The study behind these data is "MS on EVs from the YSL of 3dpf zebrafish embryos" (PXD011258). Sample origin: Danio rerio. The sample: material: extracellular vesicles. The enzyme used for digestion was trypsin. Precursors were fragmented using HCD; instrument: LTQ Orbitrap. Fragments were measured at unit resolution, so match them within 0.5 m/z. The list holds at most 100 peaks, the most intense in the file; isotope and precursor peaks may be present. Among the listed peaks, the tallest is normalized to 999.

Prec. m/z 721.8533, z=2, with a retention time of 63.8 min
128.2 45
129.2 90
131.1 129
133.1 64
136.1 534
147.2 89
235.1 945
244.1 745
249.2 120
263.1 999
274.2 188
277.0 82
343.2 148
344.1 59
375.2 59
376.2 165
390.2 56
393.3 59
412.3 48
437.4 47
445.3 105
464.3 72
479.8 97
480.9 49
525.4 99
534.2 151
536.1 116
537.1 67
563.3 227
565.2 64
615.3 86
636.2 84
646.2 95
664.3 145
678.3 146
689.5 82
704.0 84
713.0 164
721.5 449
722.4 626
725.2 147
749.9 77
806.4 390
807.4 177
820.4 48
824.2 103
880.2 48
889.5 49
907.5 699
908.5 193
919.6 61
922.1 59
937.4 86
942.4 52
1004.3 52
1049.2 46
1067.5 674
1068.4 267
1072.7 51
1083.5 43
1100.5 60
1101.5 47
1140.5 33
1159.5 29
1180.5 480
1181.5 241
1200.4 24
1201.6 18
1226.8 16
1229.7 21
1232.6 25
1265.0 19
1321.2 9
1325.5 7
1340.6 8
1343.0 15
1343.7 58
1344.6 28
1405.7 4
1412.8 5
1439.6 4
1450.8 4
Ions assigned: 147.2 y1, 244.1 y2, 343.2 y3, 563.3 y5, 678.3 y6, 375.2 y7 2+, 806.4 y8, 907.5 y9, 1067.5 y10, 534.2 y10 2+, 1180.5 y11, 1343.7 y12, 263.1 b2, 376.2 b3, 536.1 b4, 880.2 b8, 937.4 b9, 1100.5 b10, 889.5 y9-H2O, 445.3 y9-H2O 2+, 525.4 y10-H2O 2+, 235.1 a2, 713.0 prec-H2O 2+, 136.1 immonium Y, 807.4 y8 iso1, 908.5 y9 iso1, 1068.4 y10 iso1, 1101.5 b10 iso1, 1344.6 y12 iso1
Plausible peptides:
- VYLC(+57.02)TGADGYVPK (0.99)
Modifications: carbamidomethylation on C4
Calculated mass: 1441.6912 Da
Precursor mass error: +0.6 ppm
Bonds covered: 12 of 12
Source protein: FRAS1-related extracellular matrix protein 2a isoform X1 (frem2a, A0ACD6B5C5)
Organism: Danio rerio
Order taken from the database: none